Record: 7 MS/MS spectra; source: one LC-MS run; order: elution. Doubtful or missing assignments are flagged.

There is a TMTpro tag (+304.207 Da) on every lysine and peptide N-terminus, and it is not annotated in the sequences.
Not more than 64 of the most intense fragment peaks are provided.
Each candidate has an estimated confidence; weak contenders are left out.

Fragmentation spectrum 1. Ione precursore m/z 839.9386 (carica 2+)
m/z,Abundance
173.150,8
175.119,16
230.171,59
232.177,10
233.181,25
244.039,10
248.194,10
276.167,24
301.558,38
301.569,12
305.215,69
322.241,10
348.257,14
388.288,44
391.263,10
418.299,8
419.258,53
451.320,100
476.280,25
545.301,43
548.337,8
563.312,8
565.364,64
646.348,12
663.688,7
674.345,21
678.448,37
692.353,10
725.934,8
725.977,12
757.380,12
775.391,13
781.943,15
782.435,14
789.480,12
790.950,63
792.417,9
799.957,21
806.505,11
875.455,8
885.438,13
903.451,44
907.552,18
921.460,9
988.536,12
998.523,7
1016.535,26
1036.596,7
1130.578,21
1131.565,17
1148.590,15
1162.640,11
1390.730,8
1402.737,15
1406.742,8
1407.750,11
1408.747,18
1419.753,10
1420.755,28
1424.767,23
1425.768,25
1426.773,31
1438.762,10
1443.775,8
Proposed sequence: NGS(ph)ETQLNK (0.90); alternatively NGSET(ph)QLNK (0.05)
Localization is not certain.
Neutral mass: 1677.863 Da
Fragment matches (best match): 451.320 (y1), 565.364 (y2), 678.448 (y3), 806.505 (y4), 907.552 (y5), 1036.596 (y6), 419.258 (b1), 476.280 (b2), 548.337 (y2-NH3), 789.480 (y4-NH3), 1162.640 (y8-H3PO4), 545.301 (b3-H3PO4), 674.345 (b4-H3PO4), 775.391 (b5-H3PO4), 903.451 (b6-H3PO4), 1016.535 (b7-H3PO4), 1130.578 (b8-H3PO4), 391.263 (a1), 790.950 (precursor-H3PO4++), 305.215 (cleaved tag)

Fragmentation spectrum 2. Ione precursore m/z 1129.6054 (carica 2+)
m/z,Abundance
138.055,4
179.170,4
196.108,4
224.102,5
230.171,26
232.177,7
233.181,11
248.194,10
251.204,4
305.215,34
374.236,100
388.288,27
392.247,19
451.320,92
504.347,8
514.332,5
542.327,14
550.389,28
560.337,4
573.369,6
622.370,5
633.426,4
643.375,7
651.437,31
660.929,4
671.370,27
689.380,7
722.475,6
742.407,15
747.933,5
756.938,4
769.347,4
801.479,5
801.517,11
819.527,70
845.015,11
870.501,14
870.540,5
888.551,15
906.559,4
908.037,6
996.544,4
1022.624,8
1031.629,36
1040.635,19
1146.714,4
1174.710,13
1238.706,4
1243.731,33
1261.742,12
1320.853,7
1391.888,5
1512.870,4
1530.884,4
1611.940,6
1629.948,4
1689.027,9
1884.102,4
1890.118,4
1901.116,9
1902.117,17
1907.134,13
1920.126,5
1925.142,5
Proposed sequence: S(ph)PAEAKS(ph)PATVK (0.99)
Neutral mass: 2257.196 Da
Fragment matches: 451.320 (y1), 550.389 (y2), 651.437 (y3), 722.475 (y4), 819.527 (y5), 769.347 (b4), 633.426 (y3-H2O), 801.517 (y5-H2O), 888.551 (y6-H3PO4), 1320.853 (y7-H3PO4), 660.929 (y7-H3PO4++), 1391.888 (y8-H3PO4), 1689.027 (y11-H3PO4), 845.015 (y11-H3PO4++), 542.327 (b3-H3PO4), 671.370 (b4-H3PO4), 742.407 (b5-H3PO4), 1174.710 (b6-H3PO4), 504.347 (int(AK)), 801.479 (int(PAEAK)), 305.215 (cleaved tag)

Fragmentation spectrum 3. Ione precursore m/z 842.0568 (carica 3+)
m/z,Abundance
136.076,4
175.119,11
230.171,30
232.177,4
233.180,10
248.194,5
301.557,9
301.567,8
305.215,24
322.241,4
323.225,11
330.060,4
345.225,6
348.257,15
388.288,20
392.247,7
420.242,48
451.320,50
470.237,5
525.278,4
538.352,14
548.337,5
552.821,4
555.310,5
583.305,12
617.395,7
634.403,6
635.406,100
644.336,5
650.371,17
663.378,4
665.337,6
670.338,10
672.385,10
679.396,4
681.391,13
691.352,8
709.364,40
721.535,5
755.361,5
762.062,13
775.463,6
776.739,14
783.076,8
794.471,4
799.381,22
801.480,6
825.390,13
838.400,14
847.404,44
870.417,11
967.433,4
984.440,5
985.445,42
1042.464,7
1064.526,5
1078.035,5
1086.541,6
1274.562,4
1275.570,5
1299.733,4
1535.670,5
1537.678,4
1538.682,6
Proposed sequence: DYSEADGLS(ph)ERTT(ph)PSK (0.80); alternatively DYSEADGLS(ph)ERT(ph)TPSK (0.15)
Localization is not certain.
Neutral mass: 2523.149 Da
Fragment matches (best match): 451.320 (y1), 538.352 (y2), 635.406 (y3), 420.242 (b1), 583.305 (b2), 670.338 (b3), 799.381 (b4), 870.417 (b5), 985.445 (b6), 1042.464 (b7), 617.395 (y3-H2O), 552.821 (y7-H3PO4++), 967.433 (b6-H2O), 755.361 (b11-H3PO4++), 392.247 (a1), 555.310 (a2), 136.076 (immonium Y), 305.215 (cleaved tag)

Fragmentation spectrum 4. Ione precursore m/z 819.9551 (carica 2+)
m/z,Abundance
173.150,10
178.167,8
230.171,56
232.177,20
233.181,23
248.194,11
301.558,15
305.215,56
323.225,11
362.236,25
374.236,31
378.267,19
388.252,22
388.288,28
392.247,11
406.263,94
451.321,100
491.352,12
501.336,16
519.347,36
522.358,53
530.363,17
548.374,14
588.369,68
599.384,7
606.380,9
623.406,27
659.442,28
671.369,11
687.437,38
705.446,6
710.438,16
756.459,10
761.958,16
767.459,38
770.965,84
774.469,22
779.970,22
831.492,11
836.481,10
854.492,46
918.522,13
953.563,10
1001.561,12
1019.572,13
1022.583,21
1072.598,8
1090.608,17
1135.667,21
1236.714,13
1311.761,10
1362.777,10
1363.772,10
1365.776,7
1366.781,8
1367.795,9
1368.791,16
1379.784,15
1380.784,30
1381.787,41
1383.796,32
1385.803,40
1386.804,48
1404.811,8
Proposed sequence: TIS(ph)VSGSTAK (0.95)
Neutral mass: 1637.896 Da
Fragment matches: 451.321 (y1), 522.358 (y2), 623.406 (y3), 710.438 (y4), 767.459 (y5), 854.492 (y6), 953.563 (y7), 406.263 (b1), 519.347 (b2), 606.380 (y3-NH3), 836.481 (y6-H2O), 1022.583 (y8-H3PO4), 1135.667 (y9-H3PO4), 501.336 (b2-H2O), 588.369 (b3-H3PO4), 687.437 (b4-H3PO4), 774.469 (b5-H3PO4), 831.492 (b6-H3PO4), 918.522 (b7-H3PO4), 1019.572 (b8-H3PO4), 1090.608 (b9-H3PO4), 378.267 (a1), 491.352 (a2), 770.965 (precursor-H3PO4++), 305.215 (cleaved tag)

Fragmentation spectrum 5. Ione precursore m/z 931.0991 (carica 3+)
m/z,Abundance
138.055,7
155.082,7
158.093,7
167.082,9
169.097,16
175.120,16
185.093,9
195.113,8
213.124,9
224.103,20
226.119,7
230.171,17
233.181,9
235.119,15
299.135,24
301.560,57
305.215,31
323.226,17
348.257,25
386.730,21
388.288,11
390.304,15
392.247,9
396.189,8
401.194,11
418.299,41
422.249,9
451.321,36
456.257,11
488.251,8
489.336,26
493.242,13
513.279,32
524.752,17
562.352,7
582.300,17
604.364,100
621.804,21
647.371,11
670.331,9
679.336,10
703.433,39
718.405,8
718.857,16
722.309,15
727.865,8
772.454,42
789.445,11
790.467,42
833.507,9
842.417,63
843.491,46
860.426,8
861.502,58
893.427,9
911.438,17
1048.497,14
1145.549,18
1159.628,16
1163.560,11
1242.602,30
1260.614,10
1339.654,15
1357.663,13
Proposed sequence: LADVSAPS(ph)GGPPPPHSPYS(ph)GPPSR (0.80); alternatively LADVSAPS(ph)GGPPPPHS(ph)PYSGPPSR (0.15)
Localization is not certain.
Neutral mass: 2790.275 Da
Fragment matches (best match): 175.120 (y1), 456.257 (y4), 513.279 (y5), 418.299 (b1), 489.336 (b2), 604.364 (b3), 703.433 (b4), 790.467 (b5), 861.502 (b6), 158.093 (y1-NH3), 582.300 (y6-H3PO4), 842.417 (y8-H3PO4), 1163.560 (y11-H3PO4), 1260.614 (y12-H3PO4), 1357.663 (y13-H3PO4), 679.336 (y13-H3PO4++), 727.865 (y14-H3PO4++), 772.454 (b5-H2O), 843.491 (b6-H2O), 390.304 (a1), 833.507 (a6), 155.082 (int(GP)), 167.082 (int(SP-H2O)), 169.097 (int(AP)), 185.093 (int(SP)), 195.113 (int(PP)), 235.119 (int(PH)), 305.215 (cleaved tag)

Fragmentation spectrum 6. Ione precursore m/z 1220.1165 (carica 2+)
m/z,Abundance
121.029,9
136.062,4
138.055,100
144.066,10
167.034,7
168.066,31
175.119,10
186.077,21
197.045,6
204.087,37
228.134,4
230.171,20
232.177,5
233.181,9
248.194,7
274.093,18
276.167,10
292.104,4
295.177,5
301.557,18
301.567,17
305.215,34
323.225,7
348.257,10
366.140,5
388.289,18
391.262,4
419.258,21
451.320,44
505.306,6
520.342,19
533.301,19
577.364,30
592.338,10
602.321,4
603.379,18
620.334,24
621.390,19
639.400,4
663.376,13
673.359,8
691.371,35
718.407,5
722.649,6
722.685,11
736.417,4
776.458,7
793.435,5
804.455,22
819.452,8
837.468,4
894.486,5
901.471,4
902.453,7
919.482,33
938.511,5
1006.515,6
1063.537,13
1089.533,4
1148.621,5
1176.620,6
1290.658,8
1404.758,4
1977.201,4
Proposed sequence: NNSAIDSGINLTTDTS(ph)K (0.98)
Neutral mass: 2438.218 Da
Fragment matches: 451.320 (y1), 419.258 (b1), 533.301 (b2), 620.334 (b3), 691.371 (b4), 804.455 (b5), 919.482 (b6), 1006.515 (b7), 1063.537 (b8), 1176.620 (b9), 1290.658 (b10), 520.342 (y2-H3PO4), 621.390 (y3-H3PO4), 736.417 (y4-H3PO4), 837.468 (y5-H3PO4), 938.511 (y6-H3PO4), 602.321 (b3-H2O), 673.359 (b4-H2O), 901.471 (b6-H2O), 902.453 (b6-NH3), 391.262 (a1), 505.306 (a2), 592.338 (a3), 663.376 (a4), 776.458 (a5), 1148.621 (a9), 305.215 (cleaved tag)

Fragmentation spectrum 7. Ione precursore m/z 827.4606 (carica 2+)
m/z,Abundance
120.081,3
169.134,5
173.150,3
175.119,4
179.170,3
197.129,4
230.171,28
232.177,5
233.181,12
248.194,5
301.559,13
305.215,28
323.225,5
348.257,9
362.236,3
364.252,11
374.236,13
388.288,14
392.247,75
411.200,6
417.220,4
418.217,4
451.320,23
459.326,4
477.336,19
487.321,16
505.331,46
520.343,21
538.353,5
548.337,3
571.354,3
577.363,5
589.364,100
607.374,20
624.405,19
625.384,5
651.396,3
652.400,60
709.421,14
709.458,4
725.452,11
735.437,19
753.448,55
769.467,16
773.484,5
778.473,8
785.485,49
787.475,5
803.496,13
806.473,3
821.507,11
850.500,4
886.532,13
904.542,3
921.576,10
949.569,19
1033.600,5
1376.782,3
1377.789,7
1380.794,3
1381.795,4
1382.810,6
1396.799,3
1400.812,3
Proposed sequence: SIFTPVS(ph)SK (0.70); alternatively SIFTPVSS(ph)K (0.30)
Localization is not certain.
Neutral mass: 1652.907 Da
Fragment matches (best match): 451.320 (y1), 538.353 (y2), 392.247 (b1), 505.331 (b2), 652.400 (b3), 753.448 (b4), 850.500 (b5), 949.569 (b6), 520.343 (y2-H2O), 607.374 (y3-H3PO4), 803.496 (y5-H3PO4), 904.542 (y6-H3PO4), 487.321 (b2-H2O), 735.437 (b4-H2O), 364.252 (a1), 477.336 (a2), 624.405 (a3), 725.452 (a4), 921.576 (a6), 778.473 (precursor-H3PO4++), 169.134 (int(PV-CO)), 197.129 (int(PV)), 120.081 (immonium F), 305.215 (cleaved tag)

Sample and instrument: The sample material stems from Mus musculus. Conditions of this sample: material: brain. Digestion enzyme: trypsin. The measurements used Q Exactive HF as the mass spectrometer and HCD for fragmentation.